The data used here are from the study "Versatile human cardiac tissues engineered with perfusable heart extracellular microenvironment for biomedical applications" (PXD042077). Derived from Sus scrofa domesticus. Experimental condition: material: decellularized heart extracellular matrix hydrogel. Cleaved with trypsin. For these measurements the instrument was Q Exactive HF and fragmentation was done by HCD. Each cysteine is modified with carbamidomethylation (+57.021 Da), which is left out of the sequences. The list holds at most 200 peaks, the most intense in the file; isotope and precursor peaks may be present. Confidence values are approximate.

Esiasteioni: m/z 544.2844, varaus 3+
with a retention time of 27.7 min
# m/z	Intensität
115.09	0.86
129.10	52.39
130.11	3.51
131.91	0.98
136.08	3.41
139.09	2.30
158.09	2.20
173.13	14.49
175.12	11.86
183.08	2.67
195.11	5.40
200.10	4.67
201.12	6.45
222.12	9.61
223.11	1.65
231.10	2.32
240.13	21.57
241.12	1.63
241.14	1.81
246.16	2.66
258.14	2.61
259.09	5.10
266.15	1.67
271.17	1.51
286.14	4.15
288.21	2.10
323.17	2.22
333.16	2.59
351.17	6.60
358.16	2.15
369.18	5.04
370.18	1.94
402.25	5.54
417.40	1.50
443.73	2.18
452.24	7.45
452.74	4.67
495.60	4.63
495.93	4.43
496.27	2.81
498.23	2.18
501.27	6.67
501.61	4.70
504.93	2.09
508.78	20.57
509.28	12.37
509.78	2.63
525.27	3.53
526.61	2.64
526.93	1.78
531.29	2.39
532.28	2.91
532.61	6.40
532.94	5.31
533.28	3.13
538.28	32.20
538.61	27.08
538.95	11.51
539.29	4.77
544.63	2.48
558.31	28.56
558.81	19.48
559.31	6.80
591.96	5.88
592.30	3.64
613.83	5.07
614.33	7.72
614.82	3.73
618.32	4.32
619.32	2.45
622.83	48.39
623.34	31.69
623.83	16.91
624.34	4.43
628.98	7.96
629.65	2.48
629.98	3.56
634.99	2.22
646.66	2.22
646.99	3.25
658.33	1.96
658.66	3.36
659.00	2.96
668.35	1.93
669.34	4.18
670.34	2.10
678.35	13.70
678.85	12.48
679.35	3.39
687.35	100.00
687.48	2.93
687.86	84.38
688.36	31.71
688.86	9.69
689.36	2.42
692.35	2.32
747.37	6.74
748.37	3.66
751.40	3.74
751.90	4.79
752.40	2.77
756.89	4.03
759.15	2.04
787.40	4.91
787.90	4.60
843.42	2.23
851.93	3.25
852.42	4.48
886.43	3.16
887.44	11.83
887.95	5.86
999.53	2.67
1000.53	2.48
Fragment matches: y1-NH3 (158.09), y1 (175.12), int(EE-CO) (231.10), b2-H2O (240.13), b2-NH3 (241.12), b2-H2O isotope (241.14), b2 (258.14), int(EE) (259.09), y2-NH3 (271.17), y2 (288.21), int(EEV) (358.16), b3-H2O (369.18), b3-H2O isotope (370.18), y3 (402.25), y7-NH3++ (443.73), y7++ (452.24), y7++ isotope (452.74), b4-H2O (498.23), y12+++ (501.27), y12+++ isotope (501.61), y8++ (508.78), y8++ isotope (509.28), y8++ 2nd isotope (509.78), y4 (531.29), precursor-H2O+++ (538.28), precursor-H2O+++ isotope (538.61), precursor-H2O+++ 2nd isotope (538.95), precursor-H2O+++ 3rd isotope (539.29), y9++ (558.31), y9++ isotope (558.81), y9++ 2nd isotope (559.31), y10-H2O++ (613.83), y10-NH3++ (614.33), y5 (618.32), y5 isotope (619.32), y10++ (622.83), y10++ isotope (623.34), y10++ 2nd isotope (623.83), y10++ 3rd isotope (624.34), y11-H2O++ (678.35), y11-H2O++ isotope (678.85), y11-H2O++ 2nd isotope (679.35), y11++ (687.35), y11++ isotope (687.86), y11++ 2nd isotope (688.36), y11++ 3rd isotope (688.86), y6 (747.37), y6 isotope (748.37), y12++ (751.40), y12++ isotope (751.90), y12++ 2nd isotope (752.40), y7-NH3 (886.43), y8-NH3 (999.53), y8-NH3 isotope (1000.53)
Top hit: EKEEVIRESENIR
ID confidence: 0.99
Modified residues: none
Elemental formula: C67H115N21O26
Monoisotopic mass: 1629.8322 Da
Precursor mass error: -0.5 ppm
Matched intensity: 71%
Observed mass: 1629.831 Da
Order not fixed by the main ion series: none